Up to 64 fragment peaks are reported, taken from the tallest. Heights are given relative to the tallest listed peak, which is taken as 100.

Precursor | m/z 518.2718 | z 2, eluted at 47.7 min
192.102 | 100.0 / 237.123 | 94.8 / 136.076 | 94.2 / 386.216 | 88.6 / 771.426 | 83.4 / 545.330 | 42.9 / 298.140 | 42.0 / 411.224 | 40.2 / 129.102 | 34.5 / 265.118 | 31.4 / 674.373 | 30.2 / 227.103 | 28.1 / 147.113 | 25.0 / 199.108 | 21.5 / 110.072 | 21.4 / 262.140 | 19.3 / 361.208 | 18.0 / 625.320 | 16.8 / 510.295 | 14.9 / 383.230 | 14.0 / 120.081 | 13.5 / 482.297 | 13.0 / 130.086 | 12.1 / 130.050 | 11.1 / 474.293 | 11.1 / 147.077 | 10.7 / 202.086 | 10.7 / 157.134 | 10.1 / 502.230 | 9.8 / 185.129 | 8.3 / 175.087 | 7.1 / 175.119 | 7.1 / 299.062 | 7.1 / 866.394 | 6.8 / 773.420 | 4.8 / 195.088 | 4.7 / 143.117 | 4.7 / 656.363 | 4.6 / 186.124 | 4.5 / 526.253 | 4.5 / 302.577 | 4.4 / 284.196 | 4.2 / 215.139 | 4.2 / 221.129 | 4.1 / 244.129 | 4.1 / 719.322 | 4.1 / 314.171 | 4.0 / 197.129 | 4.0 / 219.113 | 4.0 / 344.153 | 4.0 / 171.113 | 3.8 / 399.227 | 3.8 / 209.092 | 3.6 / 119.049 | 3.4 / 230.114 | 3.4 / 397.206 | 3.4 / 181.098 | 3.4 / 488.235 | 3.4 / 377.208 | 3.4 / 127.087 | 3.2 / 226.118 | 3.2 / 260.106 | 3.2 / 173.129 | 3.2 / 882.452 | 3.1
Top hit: YTPEALVDK, 99%
Chemical formula: C47H74N10O16
Monoisotopic mass: 1034.5284 Da
Precursor error: +0.6 ppm
Matched intensity: 72%
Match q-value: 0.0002
Protein: Apolipophorin (GEV33_014302, A0A8J6LD42)
Location: 767-775
Order not fixed by the main ion series: Y1-T2
Labelled peaks:
129.102 → y1-H2O
130.086 → y1-NH3
136.076 → Imm-Y
147.113 → y1
157.134 → AL-CO internal
171.113 → TP-CO internal
181.098 → TP-H2O internal
185.129 → AL internal
199.108 → TP internal
209.092 → PE-H2O internal
227.103 → PE internal
237.123 → a2
244.129 → y2-H2O
262.140 → y2
265.118 → b2
284.196 → ALV internal
298.140 → PEA internal
314.171 → EAL internal
361.208 → y3
377.208 → y7-H2O++
386.216 → y7++
399.227 → ALVD internal
411.224 → PEAL internal
474.293 → y4
510.295 → PEALV internal
545.330 → y5
625.320 → PEALVD internal
656.363 → y6-H2O
674.373 → y6
771.426 → y7

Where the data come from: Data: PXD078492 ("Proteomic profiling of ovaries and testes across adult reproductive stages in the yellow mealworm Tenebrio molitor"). The material is from Tenebrio molitor. Gonad proteins digested to peptides; EASY-nLC 1200 with C18 trap and 15 cm analytical column, 120-min gradient, Q Exactive HF, data-dependent acquisition. Sample conditions: material: ovary; time: 1 days post-eclosion. Protease used: trypsin. Fragment spectra were generated by HCD and measured on Q Exactive HF.